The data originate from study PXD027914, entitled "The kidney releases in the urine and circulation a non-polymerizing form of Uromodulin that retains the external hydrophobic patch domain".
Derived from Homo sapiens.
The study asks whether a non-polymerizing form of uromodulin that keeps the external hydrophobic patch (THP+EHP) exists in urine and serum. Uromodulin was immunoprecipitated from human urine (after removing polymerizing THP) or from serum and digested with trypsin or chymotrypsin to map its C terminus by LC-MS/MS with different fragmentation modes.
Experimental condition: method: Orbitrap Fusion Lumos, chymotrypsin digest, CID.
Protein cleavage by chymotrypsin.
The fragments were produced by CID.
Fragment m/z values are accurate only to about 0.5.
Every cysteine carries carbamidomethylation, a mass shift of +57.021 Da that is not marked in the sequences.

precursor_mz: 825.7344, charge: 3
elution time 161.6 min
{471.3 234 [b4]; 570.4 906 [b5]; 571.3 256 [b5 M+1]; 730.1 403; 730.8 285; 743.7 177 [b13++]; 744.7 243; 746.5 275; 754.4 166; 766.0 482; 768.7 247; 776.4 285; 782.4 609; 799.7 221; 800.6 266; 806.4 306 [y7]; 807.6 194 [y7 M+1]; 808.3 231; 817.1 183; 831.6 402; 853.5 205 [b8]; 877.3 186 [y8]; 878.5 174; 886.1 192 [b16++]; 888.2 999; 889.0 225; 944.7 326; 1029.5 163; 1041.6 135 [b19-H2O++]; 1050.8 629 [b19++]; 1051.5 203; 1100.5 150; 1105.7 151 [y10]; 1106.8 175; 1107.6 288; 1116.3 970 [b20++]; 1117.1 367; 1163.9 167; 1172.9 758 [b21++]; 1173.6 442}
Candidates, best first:
1. VIEEVPGELM[Oxidation]QEDLATDDVMLL - high
Mods: oxidation on M10
Elemental formula: C106H175N23O40S2
Theoretical neutral mass: 2474.1808 Da
Error: +0.2 ppm
Bond coverage: 11 of 21
Neutral mass: 2474.181 Da